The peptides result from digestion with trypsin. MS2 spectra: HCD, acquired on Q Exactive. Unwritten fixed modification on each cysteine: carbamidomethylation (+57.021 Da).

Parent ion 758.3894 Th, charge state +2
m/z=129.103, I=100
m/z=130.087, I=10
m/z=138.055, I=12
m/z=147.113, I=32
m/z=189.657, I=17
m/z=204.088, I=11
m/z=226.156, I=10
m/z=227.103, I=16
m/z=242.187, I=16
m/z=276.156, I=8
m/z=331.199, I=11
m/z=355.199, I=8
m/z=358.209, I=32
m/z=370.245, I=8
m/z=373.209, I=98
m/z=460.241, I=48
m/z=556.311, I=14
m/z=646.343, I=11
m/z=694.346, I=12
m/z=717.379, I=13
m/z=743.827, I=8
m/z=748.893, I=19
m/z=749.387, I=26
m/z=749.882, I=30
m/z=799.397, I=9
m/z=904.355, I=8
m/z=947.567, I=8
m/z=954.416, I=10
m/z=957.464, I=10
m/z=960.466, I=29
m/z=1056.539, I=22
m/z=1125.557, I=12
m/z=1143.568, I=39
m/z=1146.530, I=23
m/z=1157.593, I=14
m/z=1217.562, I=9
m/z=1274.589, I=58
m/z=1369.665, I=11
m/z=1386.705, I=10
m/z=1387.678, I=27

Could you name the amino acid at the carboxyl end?
That is lysine (K).

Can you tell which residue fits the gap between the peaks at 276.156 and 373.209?
The observed gap, 97.053, agrees with the residue mass of proline (P), 97.053.

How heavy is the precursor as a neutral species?
Subtract 1.00728 from the m/z and multiply the result by 2: 1514.764 Da.

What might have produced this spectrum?
KLGAGEGGEASVSPEK
Conf.: 99%

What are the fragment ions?
147.113,y1
276.156,y2
373.209,y3
460.241,y4
646.343,y6
717.379,y7
960.466,y10
1146.530,y12
1217.562,y13
1274.589,y14
1387.678,y15
694.346,y15++
242.187,b2
370.245,b4
556.311,b6
799.397,b9
957.464,b11
1056.539,b12
1143.568,b13
1369.665,b15
129.103,y1-H2O
130.087,y1-NH3
355.199,y3-H2O
1125.557,b13-H2O
749.387,parent-H2O++
749.882,parent-NH3++
227.103,internal PE

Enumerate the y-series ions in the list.
y1, y2, y3, y4, y6, y7, y10, y12, y13, y14 and y15.